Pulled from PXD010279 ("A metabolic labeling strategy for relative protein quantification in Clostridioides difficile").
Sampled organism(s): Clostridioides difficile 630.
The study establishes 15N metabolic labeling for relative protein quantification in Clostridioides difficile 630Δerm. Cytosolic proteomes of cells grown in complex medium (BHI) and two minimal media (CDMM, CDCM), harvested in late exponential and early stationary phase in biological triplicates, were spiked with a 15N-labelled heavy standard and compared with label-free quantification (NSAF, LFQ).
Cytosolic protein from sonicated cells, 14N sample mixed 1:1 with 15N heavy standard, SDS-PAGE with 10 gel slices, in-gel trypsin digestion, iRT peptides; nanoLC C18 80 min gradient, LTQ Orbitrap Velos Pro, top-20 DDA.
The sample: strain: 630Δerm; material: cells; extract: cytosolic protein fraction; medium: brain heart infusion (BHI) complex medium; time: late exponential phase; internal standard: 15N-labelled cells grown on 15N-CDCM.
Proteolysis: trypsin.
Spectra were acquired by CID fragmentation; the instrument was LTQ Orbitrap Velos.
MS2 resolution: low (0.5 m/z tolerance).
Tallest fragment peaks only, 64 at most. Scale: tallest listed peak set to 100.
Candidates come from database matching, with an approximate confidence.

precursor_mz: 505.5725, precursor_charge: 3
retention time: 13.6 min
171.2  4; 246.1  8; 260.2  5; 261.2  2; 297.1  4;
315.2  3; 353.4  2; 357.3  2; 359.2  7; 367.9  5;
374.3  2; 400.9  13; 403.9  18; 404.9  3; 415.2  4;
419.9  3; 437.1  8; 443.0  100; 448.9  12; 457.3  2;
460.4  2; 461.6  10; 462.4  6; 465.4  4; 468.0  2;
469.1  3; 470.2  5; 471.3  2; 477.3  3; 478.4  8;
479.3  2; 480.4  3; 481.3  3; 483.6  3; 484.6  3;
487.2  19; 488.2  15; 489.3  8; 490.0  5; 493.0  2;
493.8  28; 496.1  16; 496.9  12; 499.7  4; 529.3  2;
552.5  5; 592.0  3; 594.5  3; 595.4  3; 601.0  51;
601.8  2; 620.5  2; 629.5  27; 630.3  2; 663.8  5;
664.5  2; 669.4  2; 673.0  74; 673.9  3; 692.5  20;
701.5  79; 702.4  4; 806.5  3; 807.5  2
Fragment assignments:
- 457.3: y4
- 465.4: y8^2
- 601.0: y11^2 +PSS
- 400.9: y11^3
- 629.5: y12^2 +G
- 673.0: y13^2 +S
- 448.9: y13^3
- 701.5: y14^2 +G
- 171.2: b2 +IG
- 315.2: b4 +SG
- 443.0: y13-H2O^3
- 692.5: y14-H2O^2
Best hit: IGSGPSSSHTM(+15.99)GPQR
Est. probability: 0.99
Formula: C60H99N21O23S; Share of listed intensity explained: 58%; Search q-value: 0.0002; Protein: L-serine dehydratase (sdaB, Q17ZW7); Order taken from the database: P5-S7, S8-M11, G12-R15